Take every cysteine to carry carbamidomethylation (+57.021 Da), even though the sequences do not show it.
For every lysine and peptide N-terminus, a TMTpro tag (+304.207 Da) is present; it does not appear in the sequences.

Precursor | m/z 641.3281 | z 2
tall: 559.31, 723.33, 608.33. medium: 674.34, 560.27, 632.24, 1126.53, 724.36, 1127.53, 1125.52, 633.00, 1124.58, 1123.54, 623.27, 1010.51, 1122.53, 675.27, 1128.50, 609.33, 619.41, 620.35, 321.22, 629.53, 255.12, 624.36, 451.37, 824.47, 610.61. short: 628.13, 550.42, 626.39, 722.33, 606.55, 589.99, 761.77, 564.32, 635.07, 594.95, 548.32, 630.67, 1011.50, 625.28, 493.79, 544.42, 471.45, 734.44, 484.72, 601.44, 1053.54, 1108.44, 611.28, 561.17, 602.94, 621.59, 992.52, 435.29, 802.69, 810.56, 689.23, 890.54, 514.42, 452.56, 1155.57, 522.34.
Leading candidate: STDDTWPR
Est. probability: 0.98
Formula: C49[13C]7H85N13[15N]2O19; Matched intensity: 54%; Protein: Rab11 family-interacting protein 5 (RAB11FIP5, Q9BXF6); Protein positions: 382-389; Species: Homo sapiens; Precursor neutral mass: 1280.642 Da; Order taken from the database: T2-D3, P7-R8
Fragment ions: y4 (559.31), y5 (674.34), y7 (890.54), b3 (608.33), b4 (723.33), b5 (824.47), b6 (1010.51), y2-17 (255.12), b6-18 (992.52), parent-18^2+ (632.24), y4 isotope (560.27), b3 isotope (609.33), y5 isotope (675.27), b4 isotope (724.36), b6 isotope (1011.50)

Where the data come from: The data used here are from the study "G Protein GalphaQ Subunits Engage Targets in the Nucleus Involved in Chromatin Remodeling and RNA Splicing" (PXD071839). Sample source (organism): Homo sapiens. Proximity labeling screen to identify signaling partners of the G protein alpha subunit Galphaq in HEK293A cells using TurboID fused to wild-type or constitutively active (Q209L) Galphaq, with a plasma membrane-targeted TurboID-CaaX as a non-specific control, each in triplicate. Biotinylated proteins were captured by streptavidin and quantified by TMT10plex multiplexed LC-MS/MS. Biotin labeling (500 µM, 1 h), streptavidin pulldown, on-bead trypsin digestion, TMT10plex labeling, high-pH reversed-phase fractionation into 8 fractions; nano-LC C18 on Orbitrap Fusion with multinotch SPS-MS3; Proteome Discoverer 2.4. Sample details: strain: HEK293A; material: cells; extract: streptavidin pulldown of biotinylated proteins; multiplexed conditions: Galphaq(Q209L)-TurboID, Galphaq(wild type)-TurboID, TurboID-CaaX control. enzyme=trypsin. Note that the data were acquired on Orbitrap Fusion with CID fragmentation. Expect fragment mass errors of up to 0.5 m/z.